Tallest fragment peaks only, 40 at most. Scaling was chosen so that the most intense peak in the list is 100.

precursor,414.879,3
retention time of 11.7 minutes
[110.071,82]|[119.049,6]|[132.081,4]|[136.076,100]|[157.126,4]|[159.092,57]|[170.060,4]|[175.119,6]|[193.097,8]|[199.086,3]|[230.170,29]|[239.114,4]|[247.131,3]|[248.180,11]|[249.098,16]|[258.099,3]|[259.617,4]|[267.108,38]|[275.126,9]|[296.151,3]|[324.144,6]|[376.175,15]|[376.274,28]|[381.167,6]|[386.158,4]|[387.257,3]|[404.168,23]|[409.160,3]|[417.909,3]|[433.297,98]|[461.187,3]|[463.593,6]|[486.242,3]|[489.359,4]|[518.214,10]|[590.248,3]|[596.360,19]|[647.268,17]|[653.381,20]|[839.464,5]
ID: (+42.01)-SHHWGYGK(+229.16)
Certainty: almost certain
Alternative assignments: none
Explained intensity: 87%
Bond coverage: 6 of 7
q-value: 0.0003
Measured neutral mass: 1241.615 Da
Labelled peaks:
376.274  y_1
433.297  y_2
596.360  y_3
653.381  y_4
839.464  y_5
267.108  b_2
404.168  b_3
590.248  b_4
647.268  b_5
249.098  b_2-18
386.158  b_3-18
239.114  a_2
376.175  a_3
247.131  internal-HH-28
275.126  internal-HH
296.151  internal-HW-28
324.144  internal-HW
381.167  internal-HWG
110.071  H immonium
136.076  Y immonium
159.092  W immonium
230.170  intact tag

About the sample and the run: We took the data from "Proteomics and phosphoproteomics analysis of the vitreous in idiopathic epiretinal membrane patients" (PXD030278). Taxonomy: Homo sapiens. Sample conditions: material: vitreous humor. Proteolytic enzyme: trypsin. The measurements used Orbitrap Exploris 480 as the mass spectrometer and HCD for fragmentation.